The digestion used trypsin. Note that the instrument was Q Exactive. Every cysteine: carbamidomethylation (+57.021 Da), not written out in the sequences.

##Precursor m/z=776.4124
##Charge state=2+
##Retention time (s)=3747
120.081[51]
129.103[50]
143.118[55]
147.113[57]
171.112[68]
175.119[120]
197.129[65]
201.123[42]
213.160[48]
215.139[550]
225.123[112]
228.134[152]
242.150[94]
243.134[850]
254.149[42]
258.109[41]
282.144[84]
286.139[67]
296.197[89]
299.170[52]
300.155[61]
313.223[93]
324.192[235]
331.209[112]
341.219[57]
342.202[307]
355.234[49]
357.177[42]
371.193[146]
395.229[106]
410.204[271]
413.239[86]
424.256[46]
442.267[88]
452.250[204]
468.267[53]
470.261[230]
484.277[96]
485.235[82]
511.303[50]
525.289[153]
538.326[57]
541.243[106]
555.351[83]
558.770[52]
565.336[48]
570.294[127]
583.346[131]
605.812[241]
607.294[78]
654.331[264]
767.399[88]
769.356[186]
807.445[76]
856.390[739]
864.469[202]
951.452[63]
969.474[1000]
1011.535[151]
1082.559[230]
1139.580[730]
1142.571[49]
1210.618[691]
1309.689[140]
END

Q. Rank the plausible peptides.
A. {"ELVAGILSDEGHGVR": "99%"}

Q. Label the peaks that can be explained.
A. 143.118 int(VA-28), 171.112 int(VA), 175.119 y1, 201.123 int(LS), 213.160 int(LV), 215.139 a2, 225.123 b2-18, 228.134 int(VAG), 242.150 int(AGI), 243.134 b2, 324.192 b3-18, 331.209 y3, 341.219 int(LVAG), 342.202 b3, 355.234 int(AGIL), 395.229 b4-18, 413.239 b4, 442.267 a5, 452.250 b5-18, 468.267 y4, 470.261 b5, 525.289 y5, 555.351 a6, 565.336 b6-18, 570.294 y11^2, 583.346 b6, 605.812 y12^2, 654.331 y6, 767.399 precursor-18^2, 769.356 y7, 856.390 y8, 969.474 y9, 1082.559 y10, 1139.580 y11, 1210.618 y12, 1309.689 y13